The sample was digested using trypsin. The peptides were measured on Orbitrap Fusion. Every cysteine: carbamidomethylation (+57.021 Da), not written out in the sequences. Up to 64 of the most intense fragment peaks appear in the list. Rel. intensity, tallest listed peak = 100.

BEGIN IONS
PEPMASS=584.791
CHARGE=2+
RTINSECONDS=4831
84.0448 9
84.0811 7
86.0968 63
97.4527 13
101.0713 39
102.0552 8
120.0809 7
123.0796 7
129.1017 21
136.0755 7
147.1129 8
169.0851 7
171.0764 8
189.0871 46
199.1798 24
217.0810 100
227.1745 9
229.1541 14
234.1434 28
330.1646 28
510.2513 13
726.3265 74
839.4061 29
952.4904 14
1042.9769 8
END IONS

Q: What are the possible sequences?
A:
#1 SELISEFESK, 99%

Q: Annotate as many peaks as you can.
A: 217.08 = b2, 726.33 = y6, 86.10 = Imm-L/I, 189.09 = a2, 839.41 = y7, 330.16 = b3, 234.14 = y2, 199.18 = int. LI-CO, 129.10 = y1-H2O, 952.49 = y8, 510.25 = y4, 84.04 = Imm-E-H2O, 227.17 = int. LI, 102.06 = Imm-E, 147.11 = y1, 84.08 = Imm-K-NH3, 120.08 = Imm-F

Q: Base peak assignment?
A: The identity of the m/z 217.0810 peak is b2: the first 2 residues (SE), charge 1+.

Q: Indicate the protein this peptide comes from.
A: Patatin (CHLRE_03g195500v5, A0A2K3DYL8), residues 239 to 248.

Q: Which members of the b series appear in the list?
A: b2 and b3.